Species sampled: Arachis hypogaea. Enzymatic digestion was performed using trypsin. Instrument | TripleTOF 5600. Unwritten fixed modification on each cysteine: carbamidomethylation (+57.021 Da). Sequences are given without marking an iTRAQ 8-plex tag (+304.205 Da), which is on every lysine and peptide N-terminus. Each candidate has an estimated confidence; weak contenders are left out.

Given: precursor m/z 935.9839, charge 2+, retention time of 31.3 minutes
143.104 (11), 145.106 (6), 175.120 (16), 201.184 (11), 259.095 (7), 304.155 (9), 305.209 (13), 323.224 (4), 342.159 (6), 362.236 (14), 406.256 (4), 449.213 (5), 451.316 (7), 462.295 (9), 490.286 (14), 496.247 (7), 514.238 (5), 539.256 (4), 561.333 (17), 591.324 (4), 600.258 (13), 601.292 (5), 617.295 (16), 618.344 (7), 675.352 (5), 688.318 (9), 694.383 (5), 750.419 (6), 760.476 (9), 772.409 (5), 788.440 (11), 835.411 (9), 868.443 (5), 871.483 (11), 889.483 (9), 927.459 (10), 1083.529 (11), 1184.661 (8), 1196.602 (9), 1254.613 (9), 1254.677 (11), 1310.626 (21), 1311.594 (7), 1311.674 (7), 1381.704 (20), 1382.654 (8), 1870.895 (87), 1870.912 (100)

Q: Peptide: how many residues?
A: The peptide is 15 residues long.

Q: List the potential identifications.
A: GQAGGLTFFAPSEER - very strong

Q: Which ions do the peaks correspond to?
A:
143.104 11 none
145.106 6 none
175.120 16 y1+
201.184 11 none
259.095 7 none
304.155 9 none
305.209 13 none
323.224 4 none
342.159 6 none
362.236 14 b1+
406.256 4 none
449.213 5 none
451.316 7 none
462.295 9 a2+
490.286 14 b2+
496.247 7 none
514.238 5 none
539.256 4 none
561.333 17 b3+
591.324 4 none
600.258 13 y5-NH3+
601.292 5 none
617.295 16 y5+
618.344 7 b4+
675.352 5 none
688.318 9 y6+
694.383 5 none
750.419 6 none
760.476 9 none
772.409 5 none
788.440 11 none
835.411 9 y7+
868.443 5 none
871.483 11 b7-H2O+
889.483 9 none
927.459 10 parent-NH3++
1083.529 11 y9+
1184.661 8 none
1196.602 9 y10+
1254.613 9 none
1254.677 11 b10+
1310.626 21 y12+
1311.594 7 none
1311.674 7 none
1381.704 20 none
1382.654 8 none
1870.895 87 none
1870.912 100 none

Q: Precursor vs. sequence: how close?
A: The expected m/z is 935.9837, making the error +0.2 ppm.

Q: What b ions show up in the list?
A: b1, b2, b3, b4 and b10.